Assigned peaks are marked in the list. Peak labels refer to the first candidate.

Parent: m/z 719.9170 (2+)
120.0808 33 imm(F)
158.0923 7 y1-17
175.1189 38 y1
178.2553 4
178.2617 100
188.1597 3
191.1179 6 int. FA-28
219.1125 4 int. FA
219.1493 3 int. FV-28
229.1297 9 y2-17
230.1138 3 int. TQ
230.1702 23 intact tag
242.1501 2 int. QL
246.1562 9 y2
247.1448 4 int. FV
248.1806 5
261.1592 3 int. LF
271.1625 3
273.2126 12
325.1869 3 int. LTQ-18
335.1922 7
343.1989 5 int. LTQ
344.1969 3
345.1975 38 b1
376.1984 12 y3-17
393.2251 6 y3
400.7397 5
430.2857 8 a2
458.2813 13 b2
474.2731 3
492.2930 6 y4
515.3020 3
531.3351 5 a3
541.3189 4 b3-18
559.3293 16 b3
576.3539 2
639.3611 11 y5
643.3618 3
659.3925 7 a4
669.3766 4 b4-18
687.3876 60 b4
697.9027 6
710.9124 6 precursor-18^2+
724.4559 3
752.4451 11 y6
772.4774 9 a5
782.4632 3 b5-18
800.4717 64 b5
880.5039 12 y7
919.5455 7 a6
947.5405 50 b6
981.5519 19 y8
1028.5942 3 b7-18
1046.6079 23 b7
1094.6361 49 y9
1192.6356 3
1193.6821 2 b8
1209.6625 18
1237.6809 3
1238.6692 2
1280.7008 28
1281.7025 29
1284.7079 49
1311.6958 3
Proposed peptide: [+229.1629]-DLTQLFVFAR
ID confidence: 99%
Precursor error: +0.8 ppm
Matched intensity: 67%
Bond coverage: 9 of 9
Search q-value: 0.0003
Precursor neutral mass: 1437.819 Da
Residues whose order the peaks leave open: none

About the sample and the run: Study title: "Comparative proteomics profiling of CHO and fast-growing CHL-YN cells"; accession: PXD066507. The sample originates from Cricetulus griseus. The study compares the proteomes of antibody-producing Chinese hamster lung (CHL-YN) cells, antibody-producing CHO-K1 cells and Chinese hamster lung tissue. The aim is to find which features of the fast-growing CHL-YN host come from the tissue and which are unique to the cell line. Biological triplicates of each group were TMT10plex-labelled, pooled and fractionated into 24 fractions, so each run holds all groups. RIPA lysis, DTT/iodoacetamide, SP3 cleanup, on-bead trypsin digestion, TMT10plex labelling, pooling, basic reversed-phase fractionation into 24 fractions; nanoLC C18 90 min gradient, Orbitrap Fusion Lumos, data-dependent top-15 HCD MS2. Digestion was done with trypsin. Fragmentation: HCD; instrument: Orbitrap Fusion Lumos.